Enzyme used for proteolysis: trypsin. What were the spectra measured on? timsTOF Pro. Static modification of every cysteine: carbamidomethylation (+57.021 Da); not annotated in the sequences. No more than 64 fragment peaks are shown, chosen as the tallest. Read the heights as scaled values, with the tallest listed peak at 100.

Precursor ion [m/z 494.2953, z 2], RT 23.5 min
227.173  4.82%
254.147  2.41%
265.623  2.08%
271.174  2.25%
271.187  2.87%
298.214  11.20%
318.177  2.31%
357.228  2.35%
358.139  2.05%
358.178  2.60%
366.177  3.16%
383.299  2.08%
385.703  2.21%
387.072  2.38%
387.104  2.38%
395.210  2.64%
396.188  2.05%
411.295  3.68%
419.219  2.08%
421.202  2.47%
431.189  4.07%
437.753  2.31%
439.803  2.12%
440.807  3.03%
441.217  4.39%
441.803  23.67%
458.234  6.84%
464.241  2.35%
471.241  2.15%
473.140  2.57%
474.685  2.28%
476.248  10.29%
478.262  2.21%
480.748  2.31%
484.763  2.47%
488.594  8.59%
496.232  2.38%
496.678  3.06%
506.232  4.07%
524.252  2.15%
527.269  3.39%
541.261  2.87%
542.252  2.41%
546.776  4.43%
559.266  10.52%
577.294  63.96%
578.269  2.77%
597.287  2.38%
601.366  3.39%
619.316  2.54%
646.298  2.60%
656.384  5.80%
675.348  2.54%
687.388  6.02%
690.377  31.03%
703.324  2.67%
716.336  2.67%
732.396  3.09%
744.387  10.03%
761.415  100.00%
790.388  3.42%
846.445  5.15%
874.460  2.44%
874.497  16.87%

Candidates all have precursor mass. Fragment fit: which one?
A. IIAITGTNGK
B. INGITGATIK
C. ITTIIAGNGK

IIAITGTNGK, labeled A. Compare the matched b and y ions: 11 for A, 2 for B and 3 for C.

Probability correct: 99%
Labelled peaks:
227.173,b2
298.214,b3
318.177,y3
383.299,a4
411.295,b4
419.219,y4
437.753,y9^2+
458.234,y5-H2O
476.248,y5
577.294,y6
690.377,y7
744.387,y8-NH3
761.415,y8
874.497,y9